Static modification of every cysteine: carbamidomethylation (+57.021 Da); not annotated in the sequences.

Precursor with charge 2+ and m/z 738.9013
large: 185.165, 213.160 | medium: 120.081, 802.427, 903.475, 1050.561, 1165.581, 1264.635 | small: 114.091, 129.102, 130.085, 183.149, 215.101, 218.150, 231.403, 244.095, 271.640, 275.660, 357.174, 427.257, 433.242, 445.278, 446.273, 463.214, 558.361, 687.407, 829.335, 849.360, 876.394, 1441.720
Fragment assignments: immonium F = 120.081, y1-H2O = 129.102, y1-NH3 = 130.085, a2 = 185.165, b2 = 213.160, internal VD = 215.101, y2 = 218.150, b4 = 427.257, y5 = 445.278, y6 = 558.361, y7 = 687.407, y8 = 802.427, y9 = 903.475, y10 = 1050.561, y11 = 1165.581, y12 = 1264.635
Possible sequences:
  VIVDFTDEIGAVAK (99%)
Mods: none | Monoisotopic mass: 1475.7872 Da | Error: +0.6 ppm | Share of listed intensity explained: 87% | Order taken from the database: V1-I2, G10-V12, A13-K14

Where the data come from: The study's record names Escherichia coli and Bacillus subtilis subsp. subtilis 6051-HGW. Conditions of this sample: strain: ATCC 6051; material: cells; medium: Bacillus minimal medium with glucose; treatment: glucose-2-13C labeling; dose: 0% 13C2 glucose (natural abundance). Protein cleavage by trypsin. Fragment spectra were generated by HCD and measured on Q Exactive Plus.